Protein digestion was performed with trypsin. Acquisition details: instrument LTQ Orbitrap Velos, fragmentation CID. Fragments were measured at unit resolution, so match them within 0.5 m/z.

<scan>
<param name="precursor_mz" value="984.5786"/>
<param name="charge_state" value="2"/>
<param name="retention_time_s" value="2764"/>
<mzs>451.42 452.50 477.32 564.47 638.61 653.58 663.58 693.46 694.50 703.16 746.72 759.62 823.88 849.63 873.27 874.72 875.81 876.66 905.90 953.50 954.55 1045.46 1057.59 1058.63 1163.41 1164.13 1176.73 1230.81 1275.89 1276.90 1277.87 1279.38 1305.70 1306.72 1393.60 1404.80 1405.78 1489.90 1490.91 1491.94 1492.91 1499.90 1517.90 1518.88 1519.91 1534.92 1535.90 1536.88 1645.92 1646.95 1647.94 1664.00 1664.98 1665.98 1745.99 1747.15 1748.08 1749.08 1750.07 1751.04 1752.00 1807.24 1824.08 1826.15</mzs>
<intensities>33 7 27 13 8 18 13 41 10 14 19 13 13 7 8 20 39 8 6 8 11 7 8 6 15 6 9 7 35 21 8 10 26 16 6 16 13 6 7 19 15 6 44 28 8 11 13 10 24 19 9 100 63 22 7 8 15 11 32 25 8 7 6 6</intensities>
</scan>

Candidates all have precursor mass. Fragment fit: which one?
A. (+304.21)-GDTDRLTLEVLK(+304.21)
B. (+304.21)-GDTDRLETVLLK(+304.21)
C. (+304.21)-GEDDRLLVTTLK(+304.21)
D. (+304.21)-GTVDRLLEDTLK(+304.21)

A, (+304.21)-GDTDRLTLEVLK(+304.21).

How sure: 0.99
Peak identities: 451.42 y1; 452.50 y1 isotope; 477.32 b2; 564.47 y2; 638.61 y8++; 653.58 b9++; 663.58 y3; 693.46 b4; 694.50 b4 isotope; 703.16 b10++; 746.72 y10++; 759.62 b11++; 849.63 b5; 1045.46 b7-H2O; 1176.73 b8; 1275.89 y8; 1276.90 y8 isotope; 1305.70 b9; 1306.72 b9 isotope; 1404.80 b10; 1405.78 b10 isotope; 1489.90 a11; 1491.94 y10; 1492.91 y10 isotope; 1499.90 b11-H2O; 1517.90 b11; 1518.88 b11 isotope